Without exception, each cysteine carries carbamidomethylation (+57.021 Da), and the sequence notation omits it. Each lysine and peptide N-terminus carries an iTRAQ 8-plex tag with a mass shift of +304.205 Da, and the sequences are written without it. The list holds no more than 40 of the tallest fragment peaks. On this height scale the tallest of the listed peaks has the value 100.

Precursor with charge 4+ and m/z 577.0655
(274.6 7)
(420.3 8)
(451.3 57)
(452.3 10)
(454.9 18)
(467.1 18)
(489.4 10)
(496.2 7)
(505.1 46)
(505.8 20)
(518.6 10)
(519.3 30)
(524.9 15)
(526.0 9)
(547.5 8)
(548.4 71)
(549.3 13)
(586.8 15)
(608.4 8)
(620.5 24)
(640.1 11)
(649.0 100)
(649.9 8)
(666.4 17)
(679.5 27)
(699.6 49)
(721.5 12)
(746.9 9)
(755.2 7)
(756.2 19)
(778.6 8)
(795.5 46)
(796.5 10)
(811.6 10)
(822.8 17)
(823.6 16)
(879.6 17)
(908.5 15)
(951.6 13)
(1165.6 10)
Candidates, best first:
1. DVFELTGDFCRLPK, probability 99%
Calculated monoisotopic mass: 2304.2398 Da | Mass error: -3.0 ppm | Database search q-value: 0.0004 | Protein: CXXC-type zinc finger protein 1 (Cxxc1, F7EKZ5) | Precursor neutral mass: 2304.233 Da
Assigned peaks:
y(2)++	274.6
b(1)	420.3
y(1)	451.3
y(1) 13C	452.3
b(5)++	454.9
y(5)++	489.4
b(2)	519.3
b(7)-H2O++	524.9
y(11)+++	547.5
y(2)	548.4
y(2) 13C	549.3
y(7)++	620.5
y(8)-H2O++	640.1
y(8)++	649.0
b(3)	666.4
y(9)++	699.6
y(10)-H2O++	746.9
y(10)++	756.2
b(4)	795.5
b(4) 13C	796.5
y(11)-H2O++	811.6
b(11)++	822.8
b(12)++	879.6
b(5)	908.5

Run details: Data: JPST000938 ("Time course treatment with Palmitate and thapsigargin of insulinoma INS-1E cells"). The sample analysed here came from Rattus rattus. Conditions of this sample: material: INS-1E insulinoma cells; strain: INS-1E. Cleavage enzyme: trypsin. Tandem mass spectra were obtained on LTQ Orbitrap Velos by means of CID fragmentation. Fragment tolerance: 0.5 m/z.